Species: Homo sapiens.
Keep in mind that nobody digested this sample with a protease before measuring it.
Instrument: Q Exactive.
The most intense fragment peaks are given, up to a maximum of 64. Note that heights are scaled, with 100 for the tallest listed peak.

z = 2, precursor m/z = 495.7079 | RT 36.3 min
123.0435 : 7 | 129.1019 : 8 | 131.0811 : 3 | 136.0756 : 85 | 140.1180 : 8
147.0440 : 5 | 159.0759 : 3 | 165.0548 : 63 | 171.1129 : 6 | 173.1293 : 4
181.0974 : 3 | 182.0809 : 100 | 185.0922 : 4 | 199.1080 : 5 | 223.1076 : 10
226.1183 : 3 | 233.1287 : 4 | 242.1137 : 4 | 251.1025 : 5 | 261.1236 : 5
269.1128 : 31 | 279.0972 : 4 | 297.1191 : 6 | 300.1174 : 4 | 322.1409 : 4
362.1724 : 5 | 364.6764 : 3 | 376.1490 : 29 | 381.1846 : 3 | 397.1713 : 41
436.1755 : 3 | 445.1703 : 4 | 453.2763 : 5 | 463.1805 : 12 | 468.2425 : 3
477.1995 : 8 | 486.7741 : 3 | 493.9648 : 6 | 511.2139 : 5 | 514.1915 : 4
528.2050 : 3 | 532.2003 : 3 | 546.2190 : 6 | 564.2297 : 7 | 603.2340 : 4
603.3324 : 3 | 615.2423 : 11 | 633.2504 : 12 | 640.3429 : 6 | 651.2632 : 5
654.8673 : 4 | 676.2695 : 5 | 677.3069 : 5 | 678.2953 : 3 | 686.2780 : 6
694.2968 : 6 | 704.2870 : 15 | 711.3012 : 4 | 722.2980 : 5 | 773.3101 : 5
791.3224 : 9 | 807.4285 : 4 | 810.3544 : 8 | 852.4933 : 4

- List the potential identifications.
  TPYDSSASY 0.99

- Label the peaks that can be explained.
  SA-28 internal at 131.0811, immonium Y at 136.0756, SA internal at 159.0759, a2 at 171.1129, b2-18 at 181.0974, y1 at 182.0809, b2 at 199.1080, PY-28 internal at 233.1287, y2-18 at 251.1025, PY internal at 261.1236, y2 at 269.1128, YD internal at 279.0972, y3-18 at 322.1409, b3 at 362.1724, PYD internal at 376.1490, PYDS internal at 463.1805, b4 at 477.1995, b5-18 at 546.2190, b5 at 564.2297, b6-18 at 633.2504, b6 at 651.2632, b7-18 at 704.2870, b7 at 722.2980, b8-18 at 791.3224